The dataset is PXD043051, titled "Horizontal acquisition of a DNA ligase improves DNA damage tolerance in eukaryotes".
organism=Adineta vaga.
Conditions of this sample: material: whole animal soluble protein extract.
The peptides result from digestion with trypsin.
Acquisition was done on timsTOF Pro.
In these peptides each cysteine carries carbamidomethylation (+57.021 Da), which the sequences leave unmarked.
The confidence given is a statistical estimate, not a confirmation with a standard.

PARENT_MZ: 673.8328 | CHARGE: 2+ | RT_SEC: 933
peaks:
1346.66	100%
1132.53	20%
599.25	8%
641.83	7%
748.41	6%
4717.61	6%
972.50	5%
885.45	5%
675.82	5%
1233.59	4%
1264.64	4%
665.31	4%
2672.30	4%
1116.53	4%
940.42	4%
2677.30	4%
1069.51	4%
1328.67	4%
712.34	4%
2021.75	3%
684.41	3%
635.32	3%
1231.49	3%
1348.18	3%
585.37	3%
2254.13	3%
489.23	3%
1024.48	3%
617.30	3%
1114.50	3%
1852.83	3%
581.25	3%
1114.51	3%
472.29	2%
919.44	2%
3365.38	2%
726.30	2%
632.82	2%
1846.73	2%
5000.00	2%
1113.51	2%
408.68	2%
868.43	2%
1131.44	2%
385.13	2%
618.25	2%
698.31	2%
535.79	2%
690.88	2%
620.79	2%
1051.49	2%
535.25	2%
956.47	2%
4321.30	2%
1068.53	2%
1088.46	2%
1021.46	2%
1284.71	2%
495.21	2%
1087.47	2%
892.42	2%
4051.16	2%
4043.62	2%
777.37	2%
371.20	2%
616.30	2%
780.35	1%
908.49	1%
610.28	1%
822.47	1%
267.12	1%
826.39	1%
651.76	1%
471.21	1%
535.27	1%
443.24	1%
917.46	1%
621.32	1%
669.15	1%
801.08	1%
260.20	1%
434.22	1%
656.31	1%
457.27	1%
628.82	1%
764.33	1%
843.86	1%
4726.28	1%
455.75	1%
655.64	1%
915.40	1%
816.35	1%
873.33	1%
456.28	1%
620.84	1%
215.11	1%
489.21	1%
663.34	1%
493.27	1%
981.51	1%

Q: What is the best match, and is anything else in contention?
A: TICSHINNM[+15.9949]IK
Est. probability: 0.98

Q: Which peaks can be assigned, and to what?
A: 260.20 is y2, 635.32 is y5, 748.41 is y6, 885.45 is y7, 443.24 is y7^2+, 972.50 is y8, 1132.53 is y9, 599.25 is b5, 712.34 is b6, 826.39 is b7, 940.42 is b8, 1087.47 is b9, 457.27 is y4-CH4SO, 868.43 is y7-NH3, 908.49 is y8-CH4SO, 1068.53 is y9-CH4SO, 1114.51 is y9-H2O, 581.25 is b5-H2O, 641.83 is precursor-CH4SO^2+, 665.31 is precursor-NH3^2+, 1346.66 is precursor, 489.21 is internal INNM[+15.9949]

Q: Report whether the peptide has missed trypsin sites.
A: None present.

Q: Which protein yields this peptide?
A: Large ribosomal subunit protein uL6 (EDS130_LOCUS23636, A0A814TMC2, Adineta ricciae), residues 70 to 80 (shared; other genes: 7).

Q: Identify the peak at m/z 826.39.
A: The peak at m/z 826.39 belongs to b7, i.e. the first 7 residues (TICSHIN), charge 1+.

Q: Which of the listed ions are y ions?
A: y2, y5, y6, y7, y8 and y9.